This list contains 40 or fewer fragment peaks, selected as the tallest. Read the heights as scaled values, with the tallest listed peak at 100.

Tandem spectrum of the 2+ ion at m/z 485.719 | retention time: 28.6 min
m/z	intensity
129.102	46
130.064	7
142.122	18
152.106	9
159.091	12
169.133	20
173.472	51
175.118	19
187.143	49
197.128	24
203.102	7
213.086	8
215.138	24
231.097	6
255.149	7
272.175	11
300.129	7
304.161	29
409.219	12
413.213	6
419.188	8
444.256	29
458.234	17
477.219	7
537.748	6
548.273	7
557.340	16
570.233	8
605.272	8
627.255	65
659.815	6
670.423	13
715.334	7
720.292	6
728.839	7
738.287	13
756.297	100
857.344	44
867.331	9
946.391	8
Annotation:
m/z 175.118: y1
m/z 187.143: a2
m/z 197.128: b2-H2O
m/z 203.102: int TE-CO
m/z 213.086: int TE-H2O
m/z 215.138: b2
m/z 231.097: int TE
m/z 409.219: y3
m/z 570.233: y4
m/z 627.255: y5
m/z 738.287: y6-H2O
m/z 756.297: y6
m/z 857.344: y7
Proposed sequence: LTEGC(cm)SFR
How sure: 99%
Modifications: carboxymethylation on C5 | Monoisotopic mass: 969.4226 Da | Cleavages seen: 6 of 7 | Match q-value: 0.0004 | Precursor neutral mass: 969.423 Da
Further peaks fit a co-eluting peptide: GGGQIIPTAR (2+), giving b4 300.129, b5 413.213, y4 444.256, y5 557.340, y6 670.423

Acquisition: The sample originates from Sus scrofa. Sample details: material: vocal fold; treatment: native (not decellularized). Peptides were produced with trypsin as the protease. Acquired on Orbitrap Fusion.